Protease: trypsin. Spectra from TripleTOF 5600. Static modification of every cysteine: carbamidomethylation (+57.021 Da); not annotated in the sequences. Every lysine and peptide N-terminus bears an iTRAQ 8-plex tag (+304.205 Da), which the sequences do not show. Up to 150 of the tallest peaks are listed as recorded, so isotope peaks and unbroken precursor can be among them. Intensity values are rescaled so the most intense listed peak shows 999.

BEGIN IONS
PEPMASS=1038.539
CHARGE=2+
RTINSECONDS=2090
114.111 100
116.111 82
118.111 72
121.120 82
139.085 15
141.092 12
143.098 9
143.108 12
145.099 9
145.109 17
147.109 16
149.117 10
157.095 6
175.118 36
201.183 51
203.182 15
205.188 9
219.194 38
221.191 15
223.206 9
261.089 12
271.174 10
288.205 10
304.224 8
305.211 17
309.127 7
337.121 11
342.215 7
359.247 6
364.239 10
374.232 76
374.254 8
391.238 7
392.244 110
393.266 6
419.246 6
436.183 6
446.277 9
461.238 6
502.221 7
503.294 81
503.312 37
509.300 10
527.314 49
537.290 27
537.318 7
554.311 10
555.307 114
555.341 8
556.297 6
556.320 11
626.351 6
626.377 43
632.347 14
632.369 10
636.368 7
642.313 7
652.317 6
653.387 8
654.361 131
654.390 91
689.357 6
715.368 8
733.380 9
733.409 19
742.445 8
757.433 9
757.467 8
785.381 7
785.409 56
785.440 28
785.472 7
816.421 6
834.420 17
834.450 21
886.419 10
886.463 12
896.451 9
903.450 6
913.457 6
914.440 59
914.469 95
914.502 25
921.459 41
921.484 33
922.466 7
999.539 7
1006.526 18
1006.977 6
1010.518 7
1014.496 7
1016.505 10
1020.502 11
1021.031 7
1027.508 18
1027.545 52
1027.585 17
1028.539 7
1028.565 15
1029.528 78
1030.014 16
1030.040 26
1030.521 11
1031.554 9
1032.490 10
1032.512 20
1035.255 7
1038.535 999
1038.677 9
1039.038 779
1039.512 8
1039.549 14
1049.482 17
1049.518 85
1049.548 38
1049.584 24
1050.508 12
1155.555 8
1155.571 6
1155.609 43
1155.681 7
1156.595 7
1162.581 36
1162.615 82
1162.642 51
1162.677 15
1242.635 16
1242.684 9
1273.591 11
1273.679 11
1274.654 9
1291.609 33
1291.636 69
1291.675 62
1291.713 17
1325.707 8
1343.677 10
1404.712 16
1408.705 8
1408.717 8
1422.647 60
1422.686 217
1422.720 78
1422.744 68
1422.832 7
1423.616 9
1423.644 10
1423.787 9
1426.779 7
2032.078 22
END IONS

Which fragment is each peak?
y1 = 175.118, y2 = 288.205, y4 = 446.277, y5 = 503.294, y6 = 632.347, y7 = 733.380, y8 = 834.420, y9 = 921.459, y9 2+ = 461.238, y10 = 1049.518, y11 = 1162.615, y12 = 1291.636, y13 = 1422.686, b1 = 392.244, b2 = 555.307, b4 = 785.409, b5 = 914.469, b6 = 1027.545, b7 = 1155.609, b8 = 1242.635, b9 = 1343.677, y2-NH3 = 271.174, y3-NH3 = 342.215, y7-H2O = 715.368, y8-H2O = 816.421, y9-H2O = 903.450, y10-NH3 = 1032.490, b2-H2O = 537.290, b3-H2O = 636.368, b5-H2O = 896.451, a2 = 527.314, a3 = 626.377, a5 = 886.463, precursor-H2O 2+ = 1029.528, precursor-NH3 2+ = 1030.014, precursor 2+ = 1038.535, internal ME = 261.089, cleaved tag = 305.211, tag reporter = 114.111, tag reporter = 116.111, tag reporter = 118.111, tag reporter = 121.120, y9 iso1 = 922.466, precursor-NH3 2+ iso1 = 1030.521, precursor 2+ iso1 = 1039.038, precursor 2+ iso2 = 1039.549

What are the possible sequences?
SYVMEIQSTTEGSAIR
Assignment confidence: secure